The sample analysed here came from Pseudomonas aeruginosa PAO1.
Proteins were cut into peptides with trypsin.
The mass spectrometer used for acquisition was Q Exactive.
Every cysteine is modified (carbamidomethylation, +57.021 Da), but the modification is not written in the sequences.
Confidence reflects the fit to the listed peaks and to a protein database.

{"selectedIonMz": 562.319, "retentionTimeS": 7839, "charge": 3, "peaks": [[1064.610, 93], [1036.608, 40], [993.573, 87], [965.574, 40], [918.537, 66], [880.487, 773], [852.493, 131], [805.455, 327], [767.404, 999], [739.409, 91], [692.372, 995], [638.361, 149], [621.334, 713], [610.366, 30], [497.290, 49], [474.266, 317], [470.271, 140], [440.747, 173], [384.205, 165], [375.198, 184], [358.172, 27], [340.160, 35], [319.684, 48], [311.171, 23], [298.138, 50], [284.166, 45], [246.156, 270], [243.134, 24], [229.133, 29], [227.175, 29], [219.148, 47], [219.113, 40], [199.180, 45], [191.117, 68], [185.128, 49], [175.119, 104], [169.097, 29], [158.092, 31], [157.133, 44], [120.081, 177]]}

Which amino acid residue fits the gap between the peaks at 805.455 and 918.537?
Subtraction gives 113.082, which matches the residue mass of leucine or isoleucine (L/I) (113.084).

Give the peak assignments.
175.119 -> y1+ +R | 246.156 -> y2+ +A | 375.198 -> y3+ +E | 474.266 -> y4+ +V | 621.334 -> y5+ +F | 311.171 -> y5++ | 692.372 -> y6+ +A | 805.455 -> y7+ +L | 918.537 -> y8+ +L | 470.271 -> b4+ | 284.166 -> b5++ +P | 638.361 -> b6+ +A | 319.684 -> b6++ | 767.404 -> b7+ +E | 384.205 -> b7++ | 880.487 -> b8+ +L | 440.747 -> b8++ | 993.573 -> b9+ +L | 497.290 -> b9++ | 1064.610 -> b10+ +A | 158.092 -> y1-NH3+ | 358.172 -> y3-NH3+ | 610.366 -> a6+ | 739.409 -> a7+ | 852.493 -> a8+ | 965.574 -> a9+ | 1036.608 -> a10+ | 157.133 -> internal-LA-CO | 169.097 -> internal-PA | 185.128 -> internal-LA | 191.117 -> internal-AF-CO | 199.180 -> internal-LL-CO | 219.113 -> internal-AF | 227.175 -> internal-LL | 243.134 -> internal-LE | 298.138 -> internal-EPA | 120.081 -> Imm-F

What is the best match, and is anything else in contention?
1. ARLEPAELLAFVEAR: confident